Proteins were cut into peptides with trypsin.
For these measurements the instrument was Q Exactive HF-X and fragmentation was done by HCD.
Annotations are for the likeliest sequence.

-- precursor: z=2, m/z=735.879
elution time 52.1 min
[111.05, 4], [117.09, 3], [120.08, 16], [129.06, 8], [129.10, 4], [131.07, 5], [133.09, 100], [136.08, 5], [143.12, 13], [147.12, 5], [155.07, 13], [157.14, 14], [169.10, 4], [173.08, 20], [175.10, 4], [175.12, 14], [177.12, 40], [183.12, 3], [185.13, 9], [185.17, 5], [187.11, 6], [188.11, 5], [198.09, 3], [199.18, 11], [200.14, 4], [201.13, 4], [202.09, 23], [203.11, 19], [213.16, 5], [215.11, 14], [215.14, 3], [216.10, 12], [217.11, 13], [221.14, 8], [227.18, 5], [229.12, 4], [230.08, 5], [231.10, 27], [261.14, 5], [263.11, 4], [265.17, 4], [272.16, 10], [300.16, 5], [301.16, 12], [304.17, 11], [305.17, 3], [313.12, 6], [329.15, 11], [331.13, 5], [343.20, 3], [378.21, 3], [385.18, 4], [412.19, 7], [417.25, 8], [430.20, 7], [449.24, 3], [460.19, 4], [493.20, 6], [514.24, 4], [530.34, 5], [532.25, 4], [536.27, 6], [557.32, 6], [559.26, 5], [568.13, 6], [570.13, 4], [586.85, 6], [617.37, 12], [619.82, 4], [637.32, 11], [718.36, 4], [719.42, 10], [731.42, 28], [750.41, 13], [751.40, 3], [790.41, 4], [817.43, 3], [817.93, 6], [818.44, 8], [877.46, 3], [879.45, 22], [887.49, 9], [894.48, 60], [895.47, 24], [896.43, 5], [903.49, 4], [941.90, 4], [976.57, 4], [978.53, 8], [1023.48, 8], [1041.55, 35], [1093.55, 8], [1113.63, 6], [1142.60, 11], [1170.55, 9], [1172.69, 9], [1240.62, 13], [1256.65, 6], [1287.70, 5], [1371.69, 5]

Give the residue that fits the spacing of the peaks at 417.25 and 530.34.
The step is 113.09; leucine or isoleucine (L/I) has residue mass 113.08 and matches it.

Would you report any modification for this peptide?
No, none to report.

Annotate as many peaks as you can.
120.08: immonium F, 136.08: immonium Y, 175.12: y1+, 187.11: a2+, 215.11: b2+, 301.16: a3+, 304.17: y2+, 313.12: int(DNT-H2O), 329.15: b3+, 331.13: int(DNT), 412.19: b4-H2O+, 417.25: y3+, 430.20: b4+, 530.34: y4+, 559.26: b5-H2O+, 617.37: y5+, 619.82: y10-H2O++, 731.42: y6+, 877.46: y7-NH3+, 894.48: y7+, 1041.55: y8+, 1142.60: y9+, 1256.65: y10+

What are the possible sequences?
VDNTFYNSLIER 0.99
Apparently also in the isolation window: AISSPLLEASIDGAK (2+), giving 147.12: y1+, 185.13: b2+, 272.16: b3+, 790.41: y8+, 903.49: y9+, 1113.63: y11+, 1287.70: y13+